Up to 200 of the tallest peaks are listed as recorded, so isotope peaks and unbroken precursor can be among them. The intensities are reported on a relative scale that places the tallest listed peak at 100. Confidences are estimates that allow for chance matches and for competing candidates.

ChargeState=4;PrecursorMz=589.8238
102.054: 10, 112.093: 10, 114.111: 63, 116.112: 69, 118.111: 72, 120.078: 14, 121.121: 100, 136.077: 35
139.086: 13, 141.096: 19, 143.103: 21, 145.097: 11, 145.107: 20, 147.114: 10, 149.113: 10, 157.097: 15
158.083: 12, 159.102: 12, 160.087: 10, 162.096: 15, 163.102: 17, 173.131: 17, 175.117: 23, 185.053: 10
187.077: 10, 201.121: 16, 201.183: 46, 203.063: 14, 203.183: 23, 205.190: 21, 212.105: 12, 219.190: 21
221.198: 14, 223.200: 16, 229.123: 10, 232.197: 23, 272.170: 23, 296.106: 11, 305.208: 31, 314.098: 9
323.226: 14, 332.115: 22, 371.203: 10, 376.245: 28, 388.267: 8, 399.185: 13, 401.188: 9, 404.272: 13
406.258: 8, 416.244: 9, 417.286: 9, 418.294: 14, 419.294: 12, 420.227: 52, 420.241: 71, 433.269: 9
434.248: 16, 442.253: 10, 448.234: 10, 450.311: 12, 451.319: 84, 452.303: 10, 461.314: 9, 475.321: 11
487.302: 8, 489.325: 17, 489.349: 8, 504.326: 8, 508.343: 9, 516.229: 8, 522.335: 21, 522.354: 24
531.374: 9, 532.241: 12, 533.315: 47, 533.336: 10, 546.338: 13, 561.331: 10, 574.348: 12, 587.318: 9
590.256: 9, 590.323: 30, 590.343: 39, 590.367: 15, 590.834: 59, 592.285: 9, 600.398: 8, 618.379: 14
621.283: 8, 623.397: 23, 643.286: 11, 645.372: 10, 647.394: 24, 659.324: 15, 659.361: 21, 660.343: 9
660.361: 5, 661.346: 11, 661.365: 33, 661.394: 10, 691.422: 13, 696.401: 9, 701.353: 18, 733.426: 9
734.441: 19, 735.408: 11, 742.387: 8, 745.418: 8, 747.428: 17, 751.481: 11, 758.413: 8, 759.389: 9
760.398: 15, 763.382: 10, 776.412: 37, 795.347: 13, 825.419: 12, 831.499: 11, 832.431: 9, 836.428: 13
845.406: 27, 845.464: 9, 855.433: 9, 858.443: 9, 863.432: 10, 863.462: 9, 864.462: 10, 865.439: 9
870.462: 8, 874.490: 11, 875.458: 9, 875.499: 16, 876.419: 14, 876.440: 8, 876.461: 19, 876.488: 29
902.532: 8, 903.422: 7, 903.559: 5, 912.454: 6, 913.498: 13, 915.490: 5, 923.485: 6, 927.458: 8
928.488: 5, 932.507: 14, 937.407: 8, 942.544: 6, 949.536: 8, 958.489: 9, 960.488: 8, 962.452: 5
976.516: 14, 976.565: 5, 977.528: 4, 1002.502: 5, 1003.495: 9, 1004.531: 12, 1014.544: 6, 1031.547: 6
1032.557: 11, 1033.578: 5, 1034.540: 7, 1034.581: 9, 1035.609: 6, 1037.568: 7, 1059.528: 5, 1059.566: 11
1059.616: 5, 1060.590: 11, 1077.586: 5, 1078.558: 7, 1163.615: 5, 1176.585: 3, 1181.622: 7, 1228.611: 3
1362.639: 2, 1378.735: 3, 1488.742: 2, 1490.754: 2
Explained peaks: y1 at 451.32 | y2 at 522.35 | y3 at 623.40 | y11++ at 747.43 | b1 at 420.24 | b2 at 533.32 | b3 at 661.39 | b4 at 776.41 | b5 at 863.43 | b6 at 976.52 | b7 at 1077.59 | y4-NH3 at 734.44 | y8-NH3 at 1163.62 | b4-NH3 at 759.39 | b7-H2O at 1059.57 | b11-H2O at 1488.74 | imm E at 102.05 | tag reporter at 114.11 | tag reporter at 116.11 | tag reporter at 118.11 | tag reporter at 121.12 | b6 M+1 at 977.53
Candidate peptides:
- (+304.21)-DIQDSLTVSNEVQTAK(+304.21) (confidence 99%)
Mods: an iTRAQ 8-plex tag on the N-terminus and an iTRAQ 8-plex tag on K16
Theoretical neutral mass: 2355.2743 Da
Mass error: -3.5 ppm
Explained intensity: 26%
Backbone bonds with an ion: 10 of 15
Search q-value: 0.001
Source protein: F-actin-capping protein subunit alpha-2 (CAPZA2, A0M8S9)
Position in protein: 211-226
Precursor neutral mass: 2355.266 Da
Order not shown by the fragments: V8-Q13

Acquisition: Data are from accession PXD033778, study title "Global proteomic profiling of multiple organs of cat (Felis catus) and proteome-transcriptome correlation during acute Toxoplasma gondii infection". The biological source of the sample is Felis catus. Sample details: time: 7 days post-infection. Digestion: trypsin. The measurements were made on TripleTOF 5600.